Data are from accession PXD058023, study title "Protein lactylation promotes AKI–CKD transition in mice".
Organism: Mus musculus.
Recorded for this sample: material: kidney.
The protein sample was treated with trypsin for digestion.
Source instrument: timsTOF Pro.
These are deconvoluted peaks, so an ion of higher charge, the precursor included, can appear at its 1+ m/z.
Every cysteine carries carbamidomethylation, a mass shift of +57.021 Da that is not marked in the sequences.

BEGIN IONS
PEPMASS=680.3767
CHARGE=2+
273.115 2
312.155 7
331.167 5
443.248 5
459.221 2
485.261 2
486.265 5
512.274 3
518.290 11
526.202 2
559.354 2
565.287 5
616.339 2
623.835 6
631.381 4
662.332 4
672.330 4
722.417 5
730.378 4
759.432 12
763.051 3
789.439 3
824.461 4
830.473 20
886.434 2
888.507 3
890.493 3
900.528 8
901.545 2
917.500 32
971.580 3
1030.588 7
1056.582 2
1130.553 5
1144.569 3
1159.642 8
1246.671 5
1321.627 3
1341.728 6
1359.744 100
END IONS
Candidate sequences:
- LSELSAQLK[hydroxyisobutyryl]ER (very likely)
Modifications: hydroxyisobutyrylation on K9 | Elemental formula: C58H102N16O21 | Monoisotopic mass: 1358.7405 Da | Intensity explained: 72% | Bonds covered: 9 of 10 | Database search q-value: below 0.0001 | Organism: Mus musculus | Precursor neutral mass: 1358.739 Da | Order not fixed by the main ion series: E10-R11
Annotated peaks: 312.155 [b3-18] | 443.248 [b4] | 512.274 [b5-18] | 518.290 [y3] | 623.835 [y10(2+)] | 631.381 [y4] | 759.432 [y5] | 824.461 [b8-18] | 830.473 [y6] | 917.500 [y7] | 1030.588 [y8] | 1056.582 [b9] | 1159.642 [y9] | 1246.671 [y10] | 1359.744 [p]